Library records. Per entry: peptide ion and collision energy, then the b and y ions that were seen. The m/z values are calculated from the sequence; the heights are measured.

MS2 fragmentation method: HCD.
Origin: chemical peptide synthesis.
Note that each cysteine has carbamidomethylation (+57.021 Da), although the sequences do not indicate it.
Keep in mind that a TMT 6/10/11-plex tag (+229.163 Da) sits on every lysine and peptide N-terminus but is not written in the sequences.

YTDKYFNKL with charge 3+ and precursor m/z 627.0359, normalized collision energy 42
393.234 66 b1
483.787 18 b4^2
489.360 38 y2
494.281 20 b2
565.318 18 b5^2
603.403 38 y3
609.308 100 b3
635.900 44 y6^2
638.853 9 b6^2
693.413 5 y7^2
695.874 14 b7^2
743.937 14 y8^2
750.471 33 y4
913.534 19 y5
966.566 6 b4
1129.629 3 b5
1390.741 2 b7

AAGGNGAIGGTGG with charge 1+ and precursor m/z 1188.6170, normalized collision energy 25
301.207 10 b1
372.244 16 b2
429.266 7 b3
461.235 4 y6
486.287 6 b4
600.330 24 b5
657.352 15 b6
728.389 64 b7
817.380 6 y11
841.473 100 b8
888.417 11 y12
898.494 32 b9
955.516 19 b10
1056.564 32 b11
1113.585 13 b12

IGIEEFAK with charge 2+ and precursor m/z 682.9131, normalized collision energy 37
343.254 31 b1
376.276 100 y1
400.276 23 b2
447.313 17 y2
513.360 17 b3
594.381 19 y3
642.402 19 b4
723.424 15 y4
771.445 21 b5
852.466 20 y5
918.513 17 b6
965.551 6 y6
989.551 35 b7
1022.572 41 y7